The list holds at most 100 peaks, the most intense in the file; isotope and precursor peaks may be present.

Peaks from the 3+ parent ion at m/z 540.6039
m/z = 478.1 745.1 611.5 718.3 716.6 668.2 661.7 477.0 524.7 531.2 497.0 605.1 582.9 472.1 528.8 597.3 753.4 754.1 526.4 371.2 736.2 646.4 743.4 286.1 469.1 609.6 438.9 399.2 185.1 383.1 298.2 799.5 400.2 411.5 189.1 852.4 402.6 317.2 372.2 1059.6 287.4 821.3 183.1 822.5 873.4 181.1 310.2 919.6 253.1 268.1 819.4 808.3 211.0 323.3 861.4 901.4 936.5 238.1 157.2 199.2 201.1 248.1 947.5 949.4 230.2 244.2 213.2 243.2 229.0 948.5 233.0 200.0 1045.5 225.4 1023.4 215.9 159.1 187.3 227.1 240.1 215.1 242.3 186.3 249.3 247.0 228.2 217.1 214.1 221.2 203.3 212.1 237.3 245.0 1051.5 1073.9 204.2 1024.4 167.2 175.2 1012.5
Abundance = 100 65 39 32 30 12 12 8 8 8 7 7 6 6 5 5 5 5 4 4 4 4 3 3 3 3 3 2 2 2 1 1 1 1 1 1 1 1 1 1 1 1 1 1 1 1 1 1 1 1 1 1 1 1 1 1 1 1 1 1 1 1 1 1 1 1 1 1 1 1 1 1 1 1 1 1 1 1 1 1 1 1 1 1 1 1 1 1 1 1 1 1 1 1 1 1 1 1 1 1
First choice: MGPLGLDHMASSIER[Label:13C(6)], confident
Matched intensity: 68%
Bonds covered: 9 of 14
Protein match: Heterogeneous nuclear ribonucleoprotein M (HNRNPM, P52272)
Position in protein: 457-471
Organism: Homo sapiens
Residues the ladder does not order: H8-M9, S11-R15
Interpreted peaks: [(286.1, "b3"), (371.2, "a4"), (399.2, "b4"), (469.1, "y8(2+)"), (477.0, "b9(2+)"), (478.1, "y13(3+)"), (497.0, "y14(3+)"), (526.4, "y9(2+)"), (582.9, "y10(2+)"), (597.3, "y5"), (611.5, "y11(2+)"), (668.2, "y12(2+) or y6"), (716.6, "y13(2+)"), (745.1, "y14(2+)")]

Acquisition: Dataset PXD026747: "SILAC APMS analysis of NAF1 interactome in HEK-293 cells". The sample originates from Homo sapiens. Recorded for this sample: strain: Flp-In T-REx 293; material: cells; time: 3 h induction. Digestion enzyme: trypsin. Tandem mass spectra were obtained on LTQ Orbitrap Elite. Low-resolution MS/MS; allow 0.5 m/z on fragment masses.